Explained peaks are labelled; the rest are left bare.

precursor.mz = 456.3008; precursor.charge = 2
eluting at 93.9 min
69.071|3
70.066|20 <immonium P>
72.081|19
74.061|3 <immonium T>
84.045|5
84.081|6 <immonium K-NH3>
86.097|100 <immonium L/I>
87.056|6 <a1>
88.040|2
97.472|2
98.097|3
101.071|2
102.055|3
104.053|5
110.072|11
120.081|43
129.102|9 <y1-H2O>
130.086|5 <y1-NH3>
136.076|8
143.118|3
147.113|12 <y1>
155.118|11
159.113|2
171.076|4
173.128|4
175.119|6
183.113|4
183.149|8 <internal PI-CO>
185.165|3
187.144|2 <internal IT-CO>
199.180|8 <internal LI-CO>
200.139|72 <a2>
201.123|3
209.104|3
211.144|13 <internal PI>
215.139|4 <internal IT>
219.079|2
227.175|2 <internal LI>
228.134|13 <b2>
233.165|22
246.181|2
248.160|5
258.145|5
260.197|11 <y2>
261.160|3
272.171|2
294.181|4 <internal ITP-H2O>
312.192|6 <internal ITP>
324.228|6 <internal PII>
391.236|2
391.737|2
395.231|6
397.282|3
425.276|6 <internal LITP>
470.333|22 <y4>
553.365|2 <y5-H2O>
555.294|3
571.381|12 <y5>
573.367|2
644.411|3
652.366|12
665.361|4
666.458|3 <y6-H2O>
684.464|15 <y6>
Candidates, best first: {"(+57.02)-GLITPIIK": "leaning"}
Measured neutral mass: 910.587 Da

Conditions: The biological material was derived from Mus musculus. Conditions of this sample: genotype: wild type. enzyme=trypsin. Tandem mass spectra were obtained on Q Exactive Plus by means of HCD fragmentation.